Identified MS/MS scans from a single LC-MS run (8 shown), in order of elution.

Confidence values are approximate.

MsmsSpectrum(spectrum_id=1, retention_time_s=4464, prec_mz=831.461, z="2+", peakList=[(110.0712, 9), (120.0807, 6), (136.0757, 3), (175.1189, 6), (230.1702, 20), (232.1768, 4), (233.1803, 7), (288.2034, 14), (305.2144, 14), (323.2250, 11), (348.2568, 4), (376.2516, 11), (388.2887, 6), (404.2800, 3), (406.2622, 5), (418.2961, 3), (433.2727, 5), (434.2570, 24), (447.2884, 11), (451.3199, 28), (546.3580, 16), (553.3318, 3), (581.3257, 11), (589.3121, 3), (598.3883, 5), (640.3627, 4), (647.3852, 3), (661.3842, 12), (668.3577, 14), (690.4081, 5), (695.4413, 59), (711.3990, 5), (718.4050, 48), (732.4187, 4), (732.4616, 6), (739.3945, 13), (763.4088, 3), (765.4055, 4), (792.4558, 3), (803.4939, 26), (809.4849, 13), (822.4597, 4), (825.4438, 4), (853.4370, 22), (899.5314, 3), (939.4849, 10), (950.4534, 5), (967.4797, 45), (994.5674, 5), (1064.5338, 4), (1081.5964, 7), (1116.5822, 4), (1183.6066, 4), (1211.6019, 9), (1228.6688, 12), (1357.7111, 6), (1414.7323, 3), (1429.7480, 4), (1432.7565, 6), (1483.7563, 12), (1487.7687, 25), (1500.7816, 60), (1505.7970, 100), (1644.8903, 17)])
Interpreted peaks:
451.3199	y_1 +K[TMTpro]
598.3883	y_2 +F
695.4413	y_3 +P
809.4849	y_4 +N
994.5674	y_6 +AN
1081.5964	y_7 +S
1228.6688	y_8 +F
434.2570	b_1 +[TMTpro]-E
581.3257	b_2 +F
668.3577	b_3 +S
739.3945	b_4 +A
853.4370	b_5 +N
967.4797	b_6 +N
1064.5338	b_7 +P
1211.6019	b_8 +F
792.4558	y_4-NH3
950.4534	b_6-NH3
406.2622	a_1
553.3318	a_2
640.3627	a_3
711.3990	a_4
825.4438	a_5
939.4849	a_6
1183.6066	a_8
822.4597	parent-H2O 2+
120.0807	Imm-F
305.2144	intact tag
Peptide candidates:
1. [TMTpro]-EFSANNPFK[TMTpro] (prob. 99%)
Neutral mass: 1660.907 Da

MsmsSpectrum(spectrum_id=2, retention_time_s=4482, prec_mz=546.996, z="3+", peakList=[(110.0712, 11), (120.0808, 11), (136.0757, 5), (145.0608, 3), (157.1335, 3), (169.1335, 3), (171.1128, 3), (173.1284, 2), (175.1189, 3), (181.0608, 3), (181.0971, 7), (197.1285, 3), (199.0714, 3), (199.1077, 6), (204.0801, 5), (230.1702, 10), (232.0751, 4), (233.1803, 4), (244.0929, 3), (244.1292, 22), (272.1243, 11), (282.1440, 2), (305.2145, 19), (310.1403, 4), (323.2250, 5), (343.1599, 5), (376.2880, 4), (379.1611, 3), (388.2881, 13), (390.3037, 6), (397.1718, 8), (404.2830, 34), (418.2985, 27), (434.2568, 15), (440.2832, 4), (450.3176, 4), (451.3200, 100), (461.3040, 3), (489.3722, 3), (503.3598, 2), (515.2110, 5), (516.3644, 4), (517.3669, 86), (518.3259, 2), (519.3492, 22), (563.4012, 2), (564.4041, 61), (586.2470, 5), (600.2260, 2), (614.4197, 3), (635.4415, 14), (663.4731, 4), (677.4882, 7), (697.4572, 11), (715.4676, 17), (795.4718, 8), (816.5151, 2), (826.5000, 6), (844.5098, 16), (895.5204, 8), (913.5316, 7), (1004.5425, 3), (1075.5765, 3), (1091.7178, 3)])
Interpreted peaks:
451.3200	y_1 +K[TMTpro]
564.4041	y_2 +I
635.4415	y_3 +A
795.4718	y_4 +C[Carbamidomethyl]
404.2830	b_1 +[TMTpro]-V
517.3669	b_2 +I
614.4197	b_3 +P
715.4676	b_4 +T
844.5098	b_5 +E
1004.5425	b_6 +C[Carbamidomethyl]
1075.5765	b_7 +A
697.4572	b_4-H2O
826.5000	b_5-H2O
376.2880	a_1
489.3722	a_2
816.5151	a_5
171.1128	internal PT-CO
181.0971	internal PT-H2O
199.1077	internal PT
204.0801	internal C[Carbamidomethyl]A-CO
232.0751	internal C[Carbamidomethyl]A
305.2145	intact tag
Peptide candidates:
1. [TMTpro]-VIPTEC[Carbamidomethyl]AIK[TMTpro] (prob. 99%)
From protein: Serine/threonine-protein kinase RIO3 (Riok3, D3ZND9); Neutral mass: 1637.966 Da

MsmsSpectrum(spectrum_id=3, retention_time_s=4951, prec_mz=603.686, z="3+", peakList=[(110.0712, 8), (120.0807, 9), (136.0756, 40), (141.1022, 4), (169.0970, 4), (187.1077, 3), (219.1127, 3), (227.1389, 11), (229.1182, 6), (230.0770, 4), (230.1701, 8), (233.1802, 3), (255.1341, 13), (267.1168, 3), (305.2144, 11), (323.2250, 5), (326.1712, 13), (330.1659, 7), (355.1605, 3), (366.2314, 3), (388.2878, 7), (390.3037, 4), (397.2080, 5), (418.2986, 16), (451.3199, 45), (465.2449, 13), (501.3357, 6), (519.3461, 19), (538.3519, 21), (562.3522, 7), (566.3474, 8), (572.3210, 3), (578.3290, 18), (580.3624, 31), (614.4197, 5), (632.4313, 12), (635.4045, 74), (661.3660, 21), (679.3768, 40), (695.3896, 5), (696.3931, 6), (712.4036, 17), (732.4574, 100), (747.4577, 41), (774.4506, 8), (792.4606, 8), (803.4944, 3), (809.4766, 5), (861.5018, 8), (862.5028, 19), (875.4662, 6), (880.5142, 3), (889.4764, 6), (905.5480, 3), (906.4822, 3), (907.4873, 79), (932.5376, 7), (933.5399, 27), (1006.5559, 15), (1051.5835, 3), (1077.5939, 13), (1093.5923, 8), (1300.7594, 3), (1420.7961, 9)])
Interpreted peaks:
451.3199	y_1 +K[TMTpro]
538.3519	y_2 +S
635.4045	y_3 +P
732.4574	y_4 +P
803.4944	y_5 +A
465.2449	b_1 +[TMTpro]-C[Carbamidomethyl]
578.3290	b_2 +L
679.3768	b_3 +T
792.4606	b_4 +I
907.4873	b_5 +D
1006.5559	b_6 +V
1077.5939	b_7 +A
661.3660	b_3-H2O
774.4506	b_4-H2O
889.4764	b_5-H2O
141.1022	internal AP-CO
169.0970	internal AP
229.1182	internal ID
330.1659	internal TID
305.2144	intact tag
Peptide candidates:
1. [TMTpro]-C[Carbamidomethyl]LTIDVAPPSK[TMTpro] (prob. 99%)
From protein: Spliceosome associated factor 3, U4/U6 recycling protein (Sart3, D3ZAS8); Neutral mass: 1808.036 Da

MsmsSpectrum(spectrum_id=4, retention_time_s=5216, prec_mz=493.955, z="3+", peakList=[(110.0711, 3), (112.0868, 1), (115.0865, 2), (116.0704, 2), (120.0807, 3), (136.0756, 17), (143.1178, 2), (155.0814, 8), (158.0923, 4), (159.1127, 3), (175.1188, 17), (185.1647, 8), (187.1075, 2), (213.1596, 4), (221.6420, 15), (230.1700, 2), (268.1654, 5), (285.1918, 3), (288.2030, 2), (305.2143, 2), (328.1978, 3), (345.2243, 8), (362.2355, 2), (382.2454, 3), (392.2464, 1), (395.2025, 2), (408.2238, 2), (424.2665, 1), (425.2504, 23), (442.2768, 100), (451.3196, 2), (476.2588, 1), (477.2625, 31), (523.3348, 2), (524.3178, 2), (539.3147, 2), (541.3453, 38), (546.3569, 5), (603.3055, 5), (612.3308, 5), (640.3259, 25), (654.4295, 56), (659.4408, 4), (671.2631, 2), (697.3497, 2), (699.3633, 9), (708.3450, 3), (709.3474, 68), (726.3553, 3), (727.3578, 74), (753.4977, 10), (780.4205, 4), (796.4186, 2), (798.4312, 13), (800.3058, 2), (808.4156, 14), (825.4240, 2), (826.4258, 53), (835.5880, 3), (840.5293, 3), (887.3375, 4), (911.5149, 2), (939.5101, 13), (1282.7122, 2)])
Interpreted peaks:
175.1188	y_1 +R
288.2030	y_2 +L
345.2243	y_3 +G
442.2768	y_4 +P
221.6420	y_4 2+
541.3453	y_5 +V
654.4295	y_6 +L
753.4977	y_7 +V
840.5293	y_8 +S
362.2355	b_1 +[TMTpro]-G
477.2625	b_2 +D
640.3259	b_3 +Y
727.3578	b_4 +S
826.4258	b_5 +V
939.5101	b_6 +L
158.0923	y_1-NH3
328.1978	y_3-NH3
424.2665	y_4-H2O
425.2504	y_4-NH3
524.3178	y_5-NH3
709.3474	b_4-H2O
808.4156	b_5-H2O
612.3308	a_3
699.3633	a_4
798.4312	a_5
911.5149	a_6
155.0814	internal PG
159.1127	internal SV-CO
185.1647	internal VL-CO
187.1075	internal SV
213.1596	internal VL
268.1654	internal PGL
112.0868	Imm-R-NH3
136.0756	Imm-Y
305.2143	intact tag
Peptide candidates:
1. [TMTpro]-GDYSVLVPGLR (prob. 99%)
From protein: Prolow-density lipoprotein receptor-related protein 1 (Lrp1, G3V928); Neutral mass: 1478.843 Da

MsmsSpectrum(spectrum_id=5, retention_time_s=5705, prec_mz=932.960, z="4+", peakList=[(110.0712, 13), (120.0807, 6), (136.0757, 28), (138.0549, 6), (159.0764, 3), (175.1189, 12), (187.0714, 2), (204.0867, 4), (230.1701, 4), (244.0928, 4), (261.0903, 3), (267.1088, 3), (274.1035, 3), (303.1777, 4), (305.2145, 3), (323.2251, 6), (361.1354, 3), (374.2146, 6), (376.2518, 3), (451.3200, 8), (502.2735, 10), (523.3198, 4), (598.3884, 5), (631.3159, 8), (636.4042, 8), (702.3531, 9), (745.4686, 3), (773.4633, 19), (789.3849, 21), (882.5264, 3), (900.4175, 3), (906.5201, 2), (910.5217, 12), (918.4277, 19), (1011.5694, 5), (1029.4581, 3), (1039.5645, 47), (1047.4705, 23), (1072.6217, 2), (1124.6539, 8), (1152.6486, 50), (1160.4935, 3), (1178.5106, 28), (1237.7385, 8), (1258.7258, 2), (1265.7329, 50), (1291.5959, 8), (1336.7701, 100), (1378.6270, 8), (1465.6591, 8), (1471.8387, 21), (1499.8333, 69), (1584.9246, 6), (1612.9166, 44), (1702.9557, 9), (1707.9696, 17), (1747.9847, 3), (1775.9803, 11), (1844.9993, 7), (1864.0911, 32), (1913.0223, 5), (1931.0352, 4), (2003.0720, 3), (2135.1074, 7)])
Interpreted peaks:
175.1189	y_1 +R
303.1777	y_2 +Q
374.2146	y_3 +A
502.2735	y_4 +Q
631.3159	y_5 +E
702.3531	y_6 +A
789.3849	y_7 +S
918.4277	y_8 +E
1047.4705	y_9 +E
1178.5106	y_10 +M
1291.5959	y_11 +L
1378.6270	y_12 +S
1465.6591	y_13 +S
376.2518	b_1 +[TMTpro]-A
523.3198	b_2 +F
636.4042	b_3 +I
773.4633	b_4 +H
910.5217	b_5 +H
1039.5645	b_6 +E
1152.6486	b_7 +L
1265.7329	b_8 +L
1336.7701	b_9 +A
1499.8333	b_10 +Y
1612.9166	b_11 +L
1775.9803	b_12 +Y
900.4175	y_8-H2O
1029.4581	y_9-H2O
1160.4935	y_10-H2O
1844.9993	b_13-H2O
2003.0720	b_15-H2O
745.4686	a_4
882.5264	a_5
1011.5694	a_6
1124.6539	a_7
1237.7385	a_8
1471.8387	a_10
1584.9246	a_11
1747.9847	a_12
159.0764	internal SA
187.0714	internal AD
244.0928	internal DQ
261.0903	internal ME
267.1088	internal HE
274.1035	internal SAD
361.1354	internal SSAD
110.0712	Imm-H
120.0807	Imm-F
136.0757	Imm-Y
305.2145	intact tag
Peptide candidates:
1. [TMTpro]-AFIHHELLAYLYSSADQSSLMEESAEQAQR (prob. 99%)
From protein: Dynamin-2 (Dnm2, P39052); Neutral mass: 3727.811 Da

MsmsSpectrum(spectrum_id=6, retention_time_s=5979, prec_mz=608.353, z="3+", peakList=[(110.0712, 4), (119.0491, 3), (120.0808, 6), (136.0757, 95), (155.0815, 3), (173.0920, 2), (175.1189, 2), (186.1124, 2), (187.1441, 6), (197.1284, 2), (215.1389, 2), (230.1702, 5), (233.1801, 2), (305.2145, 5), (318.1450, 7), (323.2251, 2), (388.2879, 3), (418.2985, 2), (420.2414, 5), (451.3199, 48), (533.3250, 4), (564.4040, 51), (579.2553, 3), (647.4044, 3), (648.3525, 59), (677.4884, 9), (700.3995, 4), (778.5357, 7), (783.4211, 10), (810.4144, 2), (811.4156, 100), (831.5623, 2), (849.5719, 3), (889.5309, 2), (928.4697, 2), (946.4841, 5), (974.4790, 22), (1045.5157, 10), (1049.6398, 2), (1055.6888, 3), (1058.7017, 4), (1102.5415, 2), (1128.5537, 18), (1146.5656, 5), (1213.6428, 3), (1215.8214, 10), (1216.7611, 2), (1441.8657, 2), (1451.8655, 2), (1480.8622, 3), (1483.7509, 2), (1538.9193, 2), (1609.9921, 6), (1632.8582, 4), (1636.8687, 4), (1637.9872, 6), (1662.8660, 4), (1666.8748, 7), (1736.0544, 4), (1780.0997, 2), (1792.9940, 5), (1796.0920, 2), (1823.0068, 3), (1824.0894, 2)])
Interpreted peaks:
451.3199	y_1 +K[TMTpro]
564.4040	y_2 +L
677.4884	y_3 +L
778.5357	y_4 +T
849.5719	y_5 +A
420.2414	b_1 +[TMTpro]-D
533.3250	b_2 +L
648.3525	b_3 +D
811.4156	b_4 +Y
974.4790	b_5 +Y
1045.5157	b_6 +A
1146.5656	b_7 +T
831.5623	y_5-H2O
1128.5537	b_7-H2O
783.4211	a_4
946.4841	a_5
155.0815	internal AT-H2O
173.0920	internal AT
187.1441	internal TL-CO
197.1284	internal TL-H2O
215.1389	internal TL
136.0757	Imm-Y
305.2145	intact tag
Peptide candidates:
1. [TMTpro]-DLDYYATLLK[TMTpro] (prob. 99%)
From protein: AP-1 complex subunit beta-1 (Ap1b1, P52303); Neutral mass: 1822.037 Da

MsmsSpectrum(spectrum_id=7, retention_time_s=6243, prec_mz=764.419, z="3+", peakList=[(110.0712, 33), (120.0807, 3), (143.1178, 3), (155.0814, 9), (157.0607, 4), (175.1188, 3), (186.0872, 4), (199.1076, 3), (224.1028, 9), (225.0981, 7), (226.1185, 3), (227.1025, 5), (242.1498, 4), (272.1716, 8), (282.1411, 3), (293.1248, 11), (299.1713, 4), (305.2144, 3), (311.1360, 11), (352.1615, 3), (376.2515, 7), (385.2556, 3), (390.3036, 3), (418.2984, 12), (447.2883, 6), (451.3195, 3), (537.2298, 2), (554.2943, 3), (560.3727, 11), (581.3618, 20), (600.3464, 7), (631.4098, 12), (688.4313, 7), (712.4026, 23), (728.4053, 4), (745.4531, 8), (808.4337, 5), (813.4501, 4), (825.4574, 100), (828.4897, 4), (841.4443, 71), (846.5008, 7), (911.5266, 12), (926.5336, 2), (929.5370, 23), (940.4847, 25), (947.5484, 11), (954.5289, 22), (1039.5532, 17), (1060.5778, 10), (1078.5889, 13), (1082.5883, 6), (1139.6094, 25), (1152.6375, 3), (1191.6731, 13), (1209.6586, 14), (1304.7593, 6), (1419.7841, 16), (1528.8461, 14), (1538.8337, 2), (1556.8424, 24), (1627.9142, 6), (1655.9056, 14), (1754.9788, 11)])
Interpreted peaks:
175.1188	y_1 +R
272.1716	y_2 +P
385.2556	y_3 +L
600.3464	y_5 +SQ
728.4053	y_6 +Q
825.4574	y_7 +P
940.4847	y_8 +D
1039.5532	y_9 +V
1152.6375	y_10 +L
1209.6586	y_11 +G
418.2984	b_1 +[TMTpro]-I
581.3618	b_2 +Y
712.4026	b_3 +M
841.4443	b_4 +E
954.5289	b_5 +L
1082.5883	b_6 +Q
1139.6094	b_7 +G
808.4337	y_7-NH3
390.3036	a_1
813.4501	a_4
926.5336	a_5
186.0872	internal QG
226.1185	internal PQ
242.1498	internal LQ
299.1713	internal LQG
554.2943	internal PQSQL
305.2144	intact tag
Peptide candidates:
1. [TMTpro]-IYMELQGLVDPQSQLPR (prob. 99%)
From protein: Valine--tRNA ligase, mitochondrial (Vars2, Q6MG21); Neutral mass: 2290.235 Da

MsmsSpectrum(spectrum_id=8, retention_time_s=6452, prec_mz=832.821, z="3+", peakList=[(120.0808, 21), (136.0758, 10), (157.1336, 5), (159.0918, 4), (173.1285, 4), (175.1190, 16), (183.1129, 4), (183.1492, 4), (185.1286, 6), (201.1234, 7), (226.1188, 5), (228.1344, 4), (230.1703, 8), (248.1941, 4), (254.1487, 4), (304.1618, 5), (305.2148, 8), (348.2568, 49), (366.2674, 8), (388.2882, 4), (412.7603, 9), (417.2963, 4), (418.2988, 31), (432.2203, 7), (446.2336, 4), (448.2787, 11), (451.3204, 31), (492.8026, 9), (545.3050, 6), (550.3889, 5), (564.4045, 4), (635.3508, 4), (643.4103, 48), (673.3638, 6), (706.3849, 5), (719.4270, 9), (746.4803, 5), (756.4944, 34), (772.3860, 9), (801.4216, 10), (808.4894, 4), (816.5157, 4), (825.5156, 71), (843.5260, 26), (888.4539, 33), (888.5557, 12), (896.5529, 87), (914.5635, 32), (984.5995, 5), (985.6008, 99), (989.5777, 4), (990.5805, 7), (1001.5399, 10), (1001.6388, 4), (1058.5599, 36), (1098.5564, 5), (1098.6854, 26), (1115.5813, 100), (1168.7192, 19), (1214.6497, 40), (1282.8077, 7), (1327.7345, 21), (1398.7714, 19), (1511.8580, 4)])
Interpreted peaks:
175.1190	y_1 +R
304.1618	y_2 +E
432.2203	y_3 +Q
545.3050	y_4 +L
673.3638	y_5 +Q
801.4216	y_6 +Q
888.4539	y_7 +S
1001.5399	y_8 +I
1058.5599	y_9 +G
1115.5813	y_10 +G
1214.6497	y_11 +V
1327.7345	y_12 +L
1398.7714	y_13 +A
1511.8580	y_14 +I
418.2988	b_1 +[TMTpro]-L
643.4103	b_3 +PQ
756.4944	b_4 +L
843.5260	b_5 +S
914.5635	b_6 +A
985.6008	b_7 +A
1098.6854	b_8 +I
1282.8077	b_10 +AL
1098.5564	y_10-NH3
825.5156	b_5-H2O
896.5529	b_6-H2O
157.1336	internal AI-CO
173.1285	internal LS-CO
183.1129	internal LS-H2O
185.1286	internal AI
201.1234	internal LS
226.1188	internal PQ
228.1344	internal GGI
305.2148	intact tag
Peptide candidates:
1. [TMTpro]-LPQLSAAIALVGGISQQLQER (prob. 99%)
From protein: Tripartite motif-containing protein 3 (Trim3, O70277); Neutral mass: 2495.441 Da

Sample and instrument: Organism(s): Rattus norvegicus. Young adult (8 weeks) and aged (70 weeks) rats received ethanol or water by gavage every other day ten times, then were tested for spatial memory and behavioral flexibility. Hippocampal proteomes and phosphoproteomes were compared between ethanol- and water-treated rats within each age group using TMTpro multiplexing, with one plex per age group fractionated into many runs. Recorded for this sample: material: hippocampus; time: young adult (8 weeks old at start); tmt mix: ethanol gavage and water gavage rats; fraction: 8. Protease: trypsin. The peptides were measured on Q Exactive HF.